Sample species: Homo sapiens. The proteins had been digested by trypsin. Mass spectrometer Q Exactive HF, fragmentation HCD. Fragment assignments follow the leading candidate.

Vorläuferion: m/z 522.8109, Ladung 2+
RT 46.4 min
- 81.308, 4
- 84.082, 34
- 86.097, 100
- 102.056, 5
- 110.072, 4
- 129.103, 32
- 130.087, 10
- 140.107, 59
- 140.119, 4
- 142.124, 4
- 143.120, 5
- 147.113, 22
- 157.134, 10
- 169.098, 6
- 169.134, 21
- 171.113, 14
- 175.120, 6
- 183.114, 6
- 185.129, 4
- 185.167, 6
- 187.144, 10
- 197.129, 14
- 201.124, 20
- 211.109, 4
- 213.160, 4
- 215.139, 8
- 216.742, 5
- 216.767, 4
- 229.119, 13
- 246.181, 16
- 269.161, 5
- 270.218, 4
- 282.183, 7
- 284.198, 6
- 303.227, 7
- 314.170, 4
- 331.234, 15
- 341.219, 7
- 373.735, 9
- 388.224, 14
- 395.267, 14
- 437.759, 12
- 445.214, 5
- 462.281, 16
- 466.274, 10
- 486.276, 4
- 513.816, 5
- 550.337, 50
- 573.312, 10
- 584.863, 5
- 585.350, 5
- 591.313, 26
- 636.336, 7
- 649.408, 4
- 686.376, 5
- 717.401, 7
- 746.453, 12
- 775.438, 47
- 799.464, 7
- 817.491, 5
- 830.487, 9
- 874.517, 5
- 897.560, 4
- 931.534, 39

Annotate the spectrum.
86.097,immonium L/I
775.438,y5+
931.534,y7+
84.082,immonium K-NH3
129.103,y1-H2O+
591.313,y4+
147.113,y1+
462.281,y3+
331.234,y2+
388.224,y5++
171.113,b2+
437.759,y6++
466.274,y7++
573.312,y4-H2O+
130.087,y1-NH3+
341.219,internal GVK[Propionyl]
284.198,internal VK[Propionyl]
102.056,immonium E
445.214,internal K[Propionyl]EM
874.517,y6+
143.120,a2+
314.170,internal K[Propionyl]E

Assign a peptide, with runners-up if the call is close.
LGVK[Propionyl]EMK[Propionyl]K
Probability correct: 90%
Also possible: none

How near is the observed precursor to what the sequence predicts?
theoretical_mz=522.8097; error=+2.2 ppm.

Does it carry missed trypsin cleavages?
The peptide contains none.